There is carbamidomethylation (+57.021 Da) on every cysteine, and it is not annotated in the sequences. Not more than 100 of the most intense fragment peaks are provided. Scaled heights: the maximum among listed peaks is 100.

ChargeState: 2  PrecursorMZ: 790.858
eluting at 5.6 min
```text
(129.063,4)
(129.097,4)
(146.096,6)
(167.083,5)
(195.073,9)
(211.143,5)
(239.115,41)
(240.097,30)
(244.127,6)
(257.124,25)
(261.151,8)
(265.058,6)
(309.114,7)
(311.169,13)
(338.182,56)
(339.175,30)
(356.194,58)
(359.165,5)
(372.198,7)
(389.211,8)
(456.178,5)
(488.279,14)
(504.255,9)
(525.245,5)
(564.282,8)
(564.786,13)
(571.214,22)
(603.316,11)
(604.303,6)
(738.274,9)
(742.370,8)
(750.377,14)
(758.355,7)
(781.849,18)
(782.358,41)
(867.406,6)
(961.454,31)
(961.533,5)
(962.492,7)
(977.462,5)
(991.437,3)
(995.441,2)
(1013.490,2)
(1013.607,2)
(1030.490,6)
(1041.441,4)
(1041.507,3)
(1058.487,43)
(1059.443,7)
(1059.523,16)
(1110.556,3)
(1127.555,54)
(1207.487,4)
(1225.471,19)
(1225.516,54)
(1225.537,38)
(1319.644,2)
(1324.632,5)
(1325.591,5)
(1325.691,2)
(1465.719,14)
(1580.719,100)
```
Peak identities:
ion	m/z
y2 +NK	261.151
y3 +Q	389.211
y4 +V	488.279
y5 +D	603.316
y6 +F	750.377
y10	1225.516
b2 +QQ	257.124
b3 +V	356.194
y2-17	244.127
y9-98	1030.490
y10-98	1127.555
y10-98^2	564.282
b2-18	239.115
b2-17	240.097
b3-18	338.182
b9-98	995.441
precursor-18^2	781.849
precursor-17^2	782.358
int. PS(ph)	265.058
ID: QQVPS(ph)PNFDVQNK
Match confidence: 99%
Modifications: phosphorylation on S5 | Formula: C65H102N19O25P | Intensity explained: 48% | Neutral mass: 1579.701 Da | Order not shown by the fragments: P4-N7, N12-K13

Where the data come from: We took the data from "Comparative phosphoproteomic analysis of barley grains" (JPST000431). Conditions of this sample: organism: Hordeum vulgare; material: seed embryo; extract: phosphopeptide enrichment (HAMMOC). The sample was digested using trypsin. The measurements were made on TripleTOF 5600.